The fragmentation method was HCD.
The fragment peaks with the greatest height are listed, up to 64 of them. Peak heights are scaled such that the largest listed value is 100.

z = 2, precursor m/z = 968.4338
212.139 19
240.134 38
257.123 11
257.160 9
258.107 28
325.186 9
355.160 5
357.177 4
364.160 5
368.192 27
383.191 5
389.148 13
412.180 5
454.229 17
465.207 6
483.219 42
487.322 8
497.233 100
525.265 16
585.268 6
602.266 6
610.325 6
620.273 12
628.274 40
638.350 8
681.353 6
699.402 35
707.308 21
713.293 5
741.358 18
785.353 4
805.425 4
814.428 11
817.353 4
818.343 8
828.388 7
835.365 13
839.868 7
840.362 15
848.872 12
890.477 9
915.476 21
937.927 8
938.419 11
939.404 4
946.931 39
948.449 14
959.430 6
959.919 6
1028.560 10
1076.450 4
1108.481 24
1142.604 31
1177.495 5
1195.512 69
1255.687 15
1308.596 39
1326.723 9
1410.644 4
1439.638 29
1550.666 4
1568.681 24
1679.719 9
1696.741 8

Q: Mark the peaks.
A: 497.23 = b4 | 1195.51 = y10 | 483.22 = y4 | 628.27 = b5 | 1308.60 = y11 | 240.13 = b2 | 1439.64 = y12 | 258.11 = internal QE | 368.19 = b3 | 1568.68 = y13 | 1108.48 = y9 | 707.31 = y6 | 212.14 = a2 | 741.36 = b6 | 840.36 = y14-NH3++ | 948.45 = y8 | 389.15 = internal QEM | 835.37 = y7 | 848.87 = y14++ | 620.27 = y5 | 257.12 = y2 | 1696.74 = y14 | 818.34 = y7-NH3 | 839.87 = y14-H2O++ | 828.39 = b7 | 959.92 = p-NH3++ | 959.43 = p-H2O++ | 465.21 = y4-H2O | 602.27 = y5-H2O | 364.16 = internal HPE | 1177.50 = y10-H2O | 817.35 = y7-H2O | 357.18 = internal VQE | 1550.67 = y13-H2O

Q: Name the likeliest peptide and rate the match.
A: [Carbamyl]-PVQEMLSC[Carbamidomethyl]LQSHPEHT
Reliability: very strong

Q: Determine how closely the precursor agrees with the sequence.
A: Referenced to the computed m/z of 968.4380, the error is -4.4 ppm.

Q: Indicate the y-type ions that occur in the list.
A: y2, y4, y5, y6, y7, y8, y9, y10, y11, y12, y13 and y14.

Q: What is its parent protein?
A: Glycerol-3-phosphate dehydrogenase 1-like protein (GPD1L, Q8N335), residues 336 to 351.